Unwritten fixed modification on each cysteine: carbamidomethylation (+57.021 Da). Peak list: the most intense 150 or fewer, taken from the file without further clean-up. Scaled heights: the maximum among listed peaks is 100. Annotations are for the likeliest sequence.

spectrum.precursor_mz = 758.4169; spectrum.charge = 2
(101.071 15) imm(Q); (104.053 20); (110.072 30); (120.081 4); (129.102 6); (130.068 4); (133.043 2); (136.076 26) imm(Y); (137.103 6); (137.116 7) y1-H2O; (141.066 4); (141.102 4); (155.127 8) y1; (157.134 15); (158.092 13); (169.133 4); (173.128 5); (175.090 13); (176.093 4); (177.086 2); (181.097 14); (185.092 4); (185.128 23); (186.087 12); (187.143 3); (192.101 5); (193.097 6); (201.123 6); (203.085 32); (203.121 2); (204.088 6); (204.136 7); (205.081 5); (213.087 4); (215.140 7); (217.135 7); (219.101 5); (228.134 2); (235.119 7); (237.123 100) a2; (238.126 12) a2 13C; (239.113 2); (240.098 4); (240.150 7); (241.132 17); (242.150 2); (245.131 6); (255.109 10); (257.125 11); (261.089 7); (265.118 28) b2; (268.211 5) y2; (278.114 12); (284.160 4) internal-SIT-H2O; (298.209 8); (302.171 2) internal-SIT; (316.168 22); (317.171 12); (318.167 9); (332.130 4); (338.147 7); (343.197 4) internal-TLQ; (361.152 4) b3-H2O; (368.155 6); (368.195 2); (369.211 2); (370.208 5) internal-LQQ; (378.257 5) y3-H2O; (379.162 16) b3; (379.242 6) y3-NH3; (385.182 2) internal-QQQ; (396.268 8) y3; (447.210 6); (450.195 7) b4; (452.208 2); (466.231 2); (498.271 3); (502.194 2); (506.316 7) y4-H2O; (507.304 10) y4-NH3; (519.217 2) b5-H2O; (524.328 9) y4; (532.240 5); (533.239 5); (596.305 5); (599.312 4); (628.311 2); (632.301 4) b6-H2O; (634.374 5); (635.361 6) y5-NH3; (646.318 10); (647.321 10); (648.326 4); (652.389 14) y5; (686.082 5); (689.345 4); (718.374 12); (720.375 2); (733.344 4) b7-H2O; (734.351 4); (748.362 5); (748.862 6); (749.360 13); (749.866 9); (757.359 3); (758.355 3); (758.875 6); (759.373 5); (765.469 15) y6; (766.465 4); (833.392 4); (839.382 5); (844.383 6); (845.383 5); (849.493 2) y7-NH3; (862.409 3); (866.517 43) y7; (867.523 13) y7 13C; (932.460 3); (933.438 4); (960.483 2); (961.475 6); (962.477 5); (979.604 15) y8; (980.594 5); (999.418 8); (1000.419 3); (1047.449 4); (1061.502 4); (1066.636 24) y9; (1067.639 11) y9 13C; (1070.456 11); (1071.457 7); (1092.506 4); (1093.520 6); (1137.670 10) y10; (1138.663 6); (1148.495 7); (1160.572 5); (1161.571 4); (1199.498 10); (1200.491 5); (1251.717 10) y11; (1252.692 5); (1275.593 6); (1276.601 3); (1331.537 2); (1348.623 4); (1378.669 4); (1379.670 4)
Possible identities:
#1 TYNASITLQQQLK[Label:13C(6)15N(2)]	0.99
Mods: a heavy SILAC label on K13 | Chemical formula: C60[13C]6H110N16[15N]2O22 | Calculated mass: 1514.8184 Da | Bond coverage: 11 of 12 | From protein: DNA topoisomerase 1 (TOP1, P11387) | Residues: 591-603 | Protein's organism: Homo sapiens | Observed mass: 1514.819 Da | Residues whose order the peaks leave open: T1-Y2

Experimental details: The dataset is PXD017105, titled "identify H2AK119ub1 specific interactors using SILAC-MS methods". This sample is of Homo sapiens origin. The sample: strain: HEK293T; material: nuclear extract pull-down; extract: mononucleosome pull-down, in-gel digest; bait: H2AK119ub1 mononucleosome and unmodified H2A mononucleosome mixed. Enzyme: trypsin. Spectra were acquired by HCD fragmentation; the instrument was Q Exactive.